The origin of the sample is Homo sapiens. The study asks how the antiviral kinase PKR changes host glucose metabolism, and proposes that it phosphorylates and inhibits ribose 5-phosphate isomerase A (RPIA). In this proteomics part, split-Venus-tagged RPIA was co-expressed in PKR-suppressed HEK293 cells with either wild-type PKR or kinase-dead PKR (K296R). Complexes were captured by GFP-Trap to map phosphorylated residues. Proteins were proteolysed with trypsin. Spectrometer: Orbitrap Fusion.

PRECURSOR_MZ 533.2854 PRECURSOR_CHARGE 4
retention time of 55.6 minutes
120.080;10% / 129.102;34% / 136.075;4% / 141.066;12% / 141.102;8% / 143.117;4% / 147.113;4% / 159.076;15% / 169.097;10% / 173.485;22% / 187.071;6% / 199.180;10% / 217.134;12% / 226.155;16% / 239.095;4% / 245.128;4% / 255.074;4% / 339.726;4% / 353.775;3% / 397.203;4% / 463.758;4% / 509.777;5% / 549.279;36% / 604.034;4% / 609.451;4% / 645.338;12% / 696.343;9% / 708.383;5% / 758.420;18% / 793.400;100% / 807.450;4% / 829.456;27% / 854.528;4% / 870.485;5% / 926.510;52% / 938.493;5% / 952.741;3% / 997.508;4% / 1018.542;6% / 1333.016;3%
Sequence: GEPAIYRPLDPKPFPNYR [probable]
Mods: none
Chemical formula: C100H148N26O26
Error: +3.1 ppm
Explained intensity: 39%
Backbone bonds with an ion: 5 of 17
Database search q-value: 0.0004
Protein match: Double-stranded RNA-binding protein Staufen homolog 2 (STAU2, Q9NUL3)
Location: 108-125
Protein's organism: Homo sapiens
Precursor neutral mass: 2129.112 Da
Residues the ladder does not order: G1-E2, P3-D10, P11-K12, P15-R18
What each peak is: 549.279 y4+; 696.343 y5+; 793.400 y6+; 397.203 y6++; 1018.542 y8+; 509.777 y8++; 187.071 b2+; 159.076 a2+; 120.080 Imm-F; 136.075 Imm-Y